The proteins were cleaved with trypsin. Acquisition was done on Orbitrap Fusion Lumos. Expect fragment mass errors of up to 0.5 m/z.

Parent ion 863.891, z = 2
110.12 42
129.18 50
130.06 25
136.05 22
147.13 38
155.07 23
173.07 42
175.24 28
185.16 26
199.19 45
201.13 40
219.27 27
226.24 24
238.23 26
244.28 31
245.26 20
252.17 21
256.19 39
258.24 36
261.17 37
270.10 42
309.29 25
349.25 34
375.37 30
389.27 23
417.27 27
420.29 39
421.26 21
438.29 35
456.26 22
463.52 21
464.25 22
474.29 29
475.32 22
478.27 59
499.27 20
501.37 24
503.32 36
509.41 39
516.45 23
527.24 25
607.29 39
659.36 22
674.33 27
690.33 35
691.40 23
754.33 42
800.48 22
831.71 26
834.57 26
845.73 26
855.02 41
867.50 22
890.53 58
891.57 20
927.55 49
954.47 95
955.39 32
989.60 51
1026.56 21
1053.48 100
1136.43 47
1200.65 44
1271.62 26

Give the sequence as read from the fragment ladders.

Precursor record: m/z 863.891 | charge 2+ | neutral mass 1725.767 Da.

y ladder, starting at 19.018 for water plus a proton, read from the C-terminus:
y1 147.13: +128.11 = K/Q
y2 261.17: +114.04 = N
y3 421.26: +160.09 = C(+57.02)
y4 478.27: +57.01 = G
y5 607.29: +129.02 = E
y6 754.33: +147.04 = perhaps F, or M(+15.99)
y7 867.50: +113.17 = L/I
y8 954.47: +86.97 = S
y9 1053.48: +99.01 = V
y10 1200.65: +147.17 = F
y11 1271.62: +70.97 = A
The last y ion falls 455.15 short of MH+, which corresponds to a gap of unknown composition

b fragments, read from the N-terminus, starting with one proton (1.007):
b2 201.13: +200.12 = perhaps A + E, or L/I + S, or T + V (order unknown)
b3 258.24: +57.11 = G
b5 456.26: +198.02 = perhaps P + T, or V + V (order unknown)
b6 527.24: +70.98 = A
b7 674.33: +147.09 = F

Sequence with mass gaps: [200.12 Da]G[198.02 Da]AFVSL[147.04 Da]EGC(+57.02)N(K/Q). L is written for L/I.

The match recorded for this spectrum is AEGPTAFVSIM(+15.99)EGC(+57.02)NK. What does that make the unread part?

200.12: AE, 200.080 by calculation
198.02: PT, 198.100 by calculation
147.04: M(+15.99), 147.035 by calculation
Calculated mass 1725.770 Da; observed 1725.767 Da.

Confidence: secure
Fragment assignments: y(1)-H2O at 129.18 | y(1) at 147.13 | a(2) at 173.07 | b(2) at 201.13 | b(3) at 258.24 | y(2) at 261.17 | y(3) at 421.26 | b(5)-H2O at 438.29 | b(5) at 456.26 | y(4) at 478.27 | a(6) at 499.27 | b(6) at 527.24 | y(5) at 607.29 | b(7) at 674.33 | y(6) at 754.33 | precursor-H2O^2+ at 855.02 | y(7) at 867.50 | y(8) at 954.47 | y(8) isotope at 955.39 | y(9) at 1053.48 | y(10) at 1200.65 | y(11) at 1271.62